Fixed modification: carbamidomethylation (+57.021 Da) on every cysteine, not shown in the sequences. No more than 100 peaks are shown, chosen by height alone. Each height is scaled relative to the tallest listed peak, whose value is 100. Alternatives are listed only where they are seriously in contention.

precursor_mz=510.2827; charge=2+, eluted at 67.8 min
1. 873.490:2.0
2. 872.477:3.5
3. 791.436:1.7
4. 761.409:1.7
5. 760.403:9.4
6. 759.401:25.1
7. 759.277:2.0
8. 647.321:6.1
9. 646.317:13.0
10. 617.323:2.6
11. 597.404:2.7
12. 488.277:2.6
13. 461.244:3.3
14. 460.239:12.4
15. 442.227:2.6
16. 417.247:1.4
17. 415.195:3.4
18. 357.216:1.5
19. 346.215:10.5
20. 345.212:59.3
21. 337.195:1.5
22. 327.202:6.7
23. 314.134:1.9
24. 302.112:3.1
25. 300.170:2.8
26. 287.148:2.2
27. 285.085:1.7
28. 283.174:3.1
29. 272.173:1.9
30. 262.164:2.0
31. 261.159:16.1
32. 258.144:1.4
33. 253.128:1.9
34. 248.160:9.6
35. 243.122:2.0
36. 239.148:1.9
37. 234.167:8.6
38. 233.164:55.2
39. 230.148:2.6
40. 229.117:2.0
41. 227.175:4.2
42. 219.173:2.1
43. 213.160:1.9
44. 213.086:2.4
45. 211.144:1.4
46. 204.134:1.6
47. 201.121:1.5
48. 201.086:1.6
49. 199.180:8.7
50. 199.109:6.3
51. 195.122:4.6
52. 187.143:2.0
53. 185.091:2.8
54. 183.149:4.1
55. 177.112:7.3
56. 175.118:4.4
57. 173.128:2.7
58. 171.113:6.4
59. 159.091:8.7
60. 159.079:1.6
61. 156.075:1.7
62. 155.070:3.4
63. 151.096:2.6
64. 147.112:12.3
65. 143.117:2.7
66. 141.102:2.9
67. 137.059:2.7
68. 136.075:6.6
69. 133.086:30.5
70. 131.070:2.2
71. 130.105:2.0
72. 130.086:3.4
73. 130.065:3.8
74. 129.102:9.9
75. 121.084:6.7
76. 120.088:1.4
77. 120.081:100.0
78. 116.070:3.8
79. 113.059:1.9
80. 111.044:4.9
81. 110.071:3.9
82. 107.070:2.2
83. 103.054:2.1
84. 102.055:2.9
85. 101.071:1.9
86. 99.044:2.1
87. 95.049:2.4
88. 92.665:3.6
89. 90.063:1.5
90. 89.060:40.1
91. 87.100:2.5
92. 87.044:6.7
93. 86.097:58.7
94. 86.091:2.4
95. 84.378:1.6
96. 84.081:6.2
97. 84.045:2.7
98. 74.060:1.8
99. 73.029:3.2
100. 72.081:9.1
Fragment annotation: 147.112 -> y1, 248.160 -> y2, 345.212 -> y3, 460.239 -> y4, 646.317 -> y5, 759.401 -> y6, 872.477 -> y7, 261.159 -> b2, 129.102 -> y1-H2O, 130.086 -> y1-NH3, 230.148 -> y2-H2O, 327.202 -> y3-H2O, 442.227 -> y4-H2O, 233.164 -> a2, 185.091 -> int DP-CO, 199.180 -> int LL-CO, 213.086 -> int DP, 227.175 -> int LL, 272.173 -> int LW-CO, 300.170 -> int LW, 302.112 -> int WD, 314.134 -> int DPT, 415.195 -> int LWD, 74.060 -> imm. T, 84.081 -> imm. K-NH3, 86.097 -> imm. L/I, 120.081 -> imm. F, 159.091 -> imm. W, 87.100 -> imm. L/I isotope, 121.084 -> imm. F isotope, 130.105 -> y1-H2O isotope, 234.167 -> a2 isotope, 262.164 -> b2 isotope, 346.215 -> y3 isotope, 461.244 -> y4 isotope, 647.321 -> y5 isotope, 760.403 -> y6 isotope, 761.409 -> y6 2nd isotope
Leading candidate: FLLWDPTK [99%]
Bond coverage: 7 of 7
From protein: Flavin reductase (NADPH) (BLVRB, P30043)
Species: Homo sapiens
Order not fixed by the main ion series: none

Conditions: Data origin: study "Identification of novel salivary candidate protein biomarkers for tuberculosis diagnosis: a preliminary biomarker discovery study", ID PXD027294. Organism of origin: Homo sapiens. Saliva from people presenting with symptoms suggestive of tuberculosis was profiled by label-free shotgun proteomics to find candidate diagnostic protein biomarkers. Eleven confirmed TB cases were age-matched with eleven patients with other respiratory diseases, and pooled TB and non-TB samples were also run. Experimental condition: material: saliva. The protease here was trypsin. Instrument and fragmentation method: Q Exactive, HCD.